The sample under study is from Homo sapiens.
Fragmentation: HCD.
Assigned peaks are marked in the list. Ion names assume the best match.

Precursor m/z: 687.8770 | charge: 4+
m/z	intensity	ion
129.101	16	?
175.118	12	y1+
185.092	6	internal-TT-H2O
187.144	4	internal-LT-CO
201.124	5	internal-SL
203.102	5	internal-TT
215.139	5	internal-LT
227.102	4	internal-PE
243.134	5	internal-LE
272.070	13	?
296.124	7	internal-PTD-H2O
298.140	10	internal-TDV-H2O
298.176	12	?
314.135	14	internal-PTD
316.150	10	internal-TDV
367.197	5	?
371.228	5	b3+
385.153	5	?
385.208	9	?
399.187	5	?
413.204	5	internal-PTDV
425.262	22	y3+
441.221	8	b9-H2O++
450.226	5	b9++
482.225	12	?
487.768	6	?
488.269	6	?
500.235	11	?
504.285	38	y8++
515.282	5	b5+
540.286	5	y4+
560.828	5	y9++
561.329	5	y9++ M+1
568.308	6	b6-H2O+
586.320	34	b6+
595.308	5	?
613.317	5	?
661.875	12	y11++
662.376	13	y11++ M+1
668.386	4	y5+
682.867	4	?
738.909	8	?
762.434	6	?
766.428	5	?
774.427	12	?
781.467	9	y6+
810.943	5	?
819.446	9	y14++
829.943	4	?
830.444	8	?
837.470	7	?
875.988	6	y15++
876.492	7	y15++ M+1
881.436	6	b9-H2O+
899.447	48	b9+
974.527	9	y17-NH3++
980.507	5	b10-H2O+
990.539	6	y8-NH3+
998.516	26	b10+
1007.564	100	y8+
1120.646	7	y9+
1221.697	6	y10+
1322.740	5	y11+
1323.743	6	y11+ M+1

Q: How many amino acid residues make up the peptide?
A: Residue count: 25.

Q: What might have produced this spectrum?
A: KLEGSAPTDVLDSLTTIPELKDHLR
Conf.: 0.99